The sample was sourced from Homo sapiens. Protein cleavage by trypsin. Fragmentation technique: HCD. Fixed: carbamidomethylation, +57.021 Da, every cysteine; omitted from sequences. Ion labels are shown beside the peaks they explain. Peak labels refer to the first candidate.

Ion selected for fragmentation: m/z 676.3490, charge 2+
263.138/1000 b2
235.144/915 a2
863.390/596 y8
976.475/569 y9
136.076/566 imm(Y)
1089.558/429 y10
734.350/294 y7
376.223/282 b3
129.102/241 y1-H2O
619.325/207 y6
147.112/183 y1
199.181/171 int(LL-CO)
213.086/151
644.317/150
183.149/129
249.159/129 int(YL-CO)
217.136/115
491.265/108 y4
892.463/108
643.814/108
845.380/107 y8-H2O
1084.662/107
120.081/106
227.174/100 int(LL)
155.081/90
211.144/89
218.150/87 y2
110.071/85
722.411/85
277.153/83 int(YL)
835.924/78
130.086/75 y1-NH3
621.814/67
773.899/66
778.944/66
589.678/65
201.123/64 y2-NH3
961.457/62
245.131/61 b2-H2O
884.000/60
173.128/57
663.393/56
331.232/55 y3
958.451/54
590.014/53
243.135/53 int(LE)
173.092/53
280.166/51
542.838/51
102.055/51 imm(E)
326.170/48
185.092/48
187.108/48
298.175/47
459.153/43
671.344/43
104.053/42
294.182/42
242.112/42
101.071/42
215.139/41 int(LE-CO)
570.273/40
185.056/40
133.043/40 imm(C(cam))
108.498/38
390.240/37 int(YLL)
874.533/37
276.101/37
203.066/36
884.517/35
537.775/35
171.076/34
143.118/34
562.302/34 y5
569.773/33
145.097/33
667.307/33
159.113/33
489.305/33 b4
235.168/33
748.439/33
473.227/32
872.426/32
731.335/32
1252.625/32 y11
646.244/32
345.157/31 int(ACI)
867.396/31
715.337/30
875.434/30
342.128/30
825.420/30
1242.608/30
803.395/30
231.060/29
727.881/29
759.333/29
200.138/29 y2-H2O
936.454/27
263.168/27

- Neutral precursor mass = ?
  The expression (m/z − 1.00728) × 2 evaluates to 1350.683 Da.

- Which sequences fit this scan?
  VYLLEN[Deamidated]GACIAK
Confidence in the match: highly likely
Next best: VYLLEN[Deamidated]GACLAK - less likely
The sequence fits with Ile and with Leu.

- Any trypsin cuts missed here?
  Zero missed sites.

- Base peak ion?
  What appears at m/z 263.138 is b2, namely the first 2 residues (VY), charge 1+.

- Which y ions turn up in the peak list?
  y1, y2, y3, y4, y5, y6, y7, y8, y9, y10 and y11.

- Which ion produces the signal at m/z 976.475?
  The peak at m/z 976.475 is the ion y9, which here means the last 9 residues (LENGACIAK), charge 1+.